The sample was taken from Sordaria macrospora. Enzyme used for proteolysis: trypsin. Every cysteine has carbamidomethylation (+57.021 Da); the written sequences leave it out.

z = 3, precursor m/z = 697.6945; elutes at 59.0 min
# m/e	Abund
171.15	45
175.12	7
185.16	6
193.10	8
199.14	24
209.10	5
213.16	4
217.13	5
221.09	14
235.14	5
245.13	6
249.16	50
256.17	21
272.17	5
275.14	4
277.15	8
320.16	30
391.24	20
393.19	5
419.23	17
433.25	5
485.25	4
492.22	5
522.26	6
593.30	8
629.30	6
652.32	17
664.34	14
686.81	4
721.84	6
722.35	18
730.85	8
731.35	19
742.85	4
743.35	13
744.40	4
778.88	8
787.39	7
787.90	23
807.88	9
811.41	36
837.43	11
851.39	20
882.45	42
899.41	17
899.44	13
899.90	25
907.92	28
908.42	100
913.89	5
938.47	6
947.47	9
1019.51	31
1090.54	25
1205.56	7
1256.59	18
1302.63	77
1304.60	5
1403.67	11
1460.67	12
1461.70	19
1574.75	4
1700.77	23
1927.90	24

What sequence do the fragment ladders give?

The precursor is at m/z 697.6945, its charge is 3+, and its neutral mass is 2090.062 Da.

Beginning at water plus a proton (19.018), read the y ions from the C-terminus:
y1 175.12: +156.10 = R
y2 272.17: +97.05 = P
y4 522.26: +250.09 = tentatively S + Y, order unknown
y5 593.30: +71.04 = A
y6 664.34: +71.04 = A
y7 811.41: +147.07 = F
y8 882.45: +71.04 = A
y9 1019.51: +137.06 = H
y10 1090.54: +71.03 = A
y11 1205.56: +115.02 = D
y12 1302.63: +97.07 = P
y13 1403.67: +101.04 = T
From the end of the y ladder to the whole peptide (MH+): 687.40 = a gap that this step does not resolve

b ions read from the N-terminal end; the starting point is a proton (1.007):
b2 199.14: +198.13 = a mass that would fit V + V
b3 256.17: +57.03 = G
b4 419.23: +163.06 = Y

Joining the ladders at b 419.23 and y 1403.67: 269.18 = tentatively L/I + R, order unknown

From these steps alone: (198.13 Da)GY(269.18 Da)TPDAHAFAA(250.09 Da)PR.

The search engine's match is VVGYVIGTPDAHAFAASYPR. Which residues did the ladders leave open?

VV weighs 198.137, for the gap of 198.13.
VIG weighs 269.174, for the gap of 269.18.
SY weighs 250.095, for the gap of 250.09.
The peptide's calculated mass is 2090.059 Da.

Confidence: 99%
Ion assignments:
m/z 171.15: a2
m/z 175.12: y1
m/z 185.16: int VI-CO
m/z 193.10: int GY-CO
m/z 199.14: b2
m/z 209.10: int AH
m/z 213.16: int VI
m/z 221.09: int GY
m/z 256.17: b3
m/z 272.17: y2
m/z 320.16: int VGY
m/z 391.24: a4
m/z 419.23: b4
m/z 433.25: int GYVI
m/z 492.22: int PDAHA
m/z 522.26: y4
m/z 593.30: y5
m/z 664.34: y6
m/z 721.84: y14-H2O²⁺
m/z 730.85: y14²⁺
m/z 778.88: y15-NH3²⁺
m/z 787.39: y15²⁺
m/z 811.41: y7
m/z 882.45: y8
m/z 1019.51: y9
m/z 1090.54: y10
m/z 1205.56: y11
m/z 1302.63: y12
m/z 1403.67: y13